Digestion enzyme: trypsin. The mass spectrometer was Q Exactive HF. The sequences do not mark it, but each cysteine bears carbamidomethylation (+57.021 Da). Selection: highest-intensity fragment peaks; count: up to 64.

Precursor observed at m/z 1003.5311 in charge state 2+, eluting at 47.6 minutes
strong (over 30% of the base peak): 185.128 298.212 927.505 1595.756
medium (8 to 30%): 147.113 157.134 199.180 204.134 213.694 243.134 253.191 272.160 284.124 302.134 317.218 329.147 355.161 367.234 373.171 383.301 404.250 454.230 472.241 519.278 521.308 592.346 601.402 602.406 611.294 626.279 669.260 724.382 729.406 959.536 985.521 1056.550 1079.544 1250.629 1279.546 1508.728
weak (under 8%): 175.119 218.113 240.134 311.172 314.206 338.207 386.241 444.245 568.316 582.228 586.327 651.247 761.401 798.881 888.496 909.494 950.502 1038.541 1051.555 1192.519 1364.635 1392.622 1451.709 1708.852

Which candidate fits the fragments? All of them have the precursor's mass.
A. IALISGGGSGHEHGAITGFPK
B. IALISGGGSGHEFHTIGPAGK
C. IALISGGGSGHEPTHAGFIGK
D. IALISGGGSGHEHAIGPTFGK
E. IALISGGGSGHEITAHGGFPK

Result: C, IALISGGGSGHEPTHAGFIGK. The matched b and y ions number 12 for A, 13 for B, 17 for C, 13 for D and 12 for E.

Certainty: 90%
Fragment annotation: 147.113 y1, 157.134 a2, 185.128 b2, 204.134 y2, 298.212 b3, 314.206 int LIS, 317.218 y3, 521.308 y5, 592.346 y6, 611.294 int PTHAGF, 729.406 y7, 909.494 y9-H2O, 927.505 y9, 950.502 b11, 1038.541 y10-H2O, 1051.555 a12, 1056.550 y10, 1079.544 b12, 1250.629 y12, 1451.709 y15, 1508.728 y16, 1595.756 y17, 1708.852 y18